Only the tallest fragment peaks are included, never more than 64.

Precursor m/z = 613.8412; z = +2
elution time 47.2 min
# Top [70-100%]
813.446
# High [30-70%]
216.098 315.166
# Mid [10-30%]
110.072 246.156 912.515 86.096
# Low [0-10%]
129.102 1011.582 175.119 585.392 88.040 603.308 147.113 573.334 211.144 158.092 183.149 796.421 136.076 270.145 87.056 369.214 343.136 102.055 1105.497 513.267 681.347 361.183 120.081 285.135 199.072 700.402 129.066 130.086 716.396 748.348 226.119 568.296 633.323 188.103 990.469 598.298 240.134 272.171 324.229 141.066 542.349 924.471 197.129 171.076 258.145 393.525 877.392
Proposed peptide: TNVVPIIEDAR, probability 0.99
Modifications: none
Molecular formula: C53H91N15O18
Mass error: +1.0 ppm
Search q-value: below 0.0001
Protein match: rRNA 2'-O-methyltransferase fibrillarin (A0A3Q0KF71)
Location: 216-226
Species: Schistosoma mansoni
Observed mass: 1225.668 Da
Stretches of unproven order: T1-N2, I7-E8
Peak labels: 86.096: imm L/I | 87.056: imm N | 88.040: imm D | 102.055: imm E | 158.092: y1-NH3 | 175.119: y1 | 183.149: int. PI-CO | 188.103: a2 | 197.129: int. VP | 199.072: b2-NH3 | 211.144: int. PI | 216.098: b2 | 246.156: y2 | 315.166: b3 | 324.229: int. PII | 361.183: y3 | 568.296: int. PIIED | 603.308: y5 | 716.396: y6 | 796.421: y7-NH3 | 813.446: y7 | 912.515: y8 | 1011.582: y9
Likely interfering peptide: HFLEAHDLEDISEER [z=3] - 285.135: b2 | 598.298: b5 | 633.323: y5 | 748.348: y6 | 877.392: y7 | 990.469: y8 | 1105.497: y9

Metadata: The origin of the sample is Schistosoma mansoni. Protein cleavage by trypsin.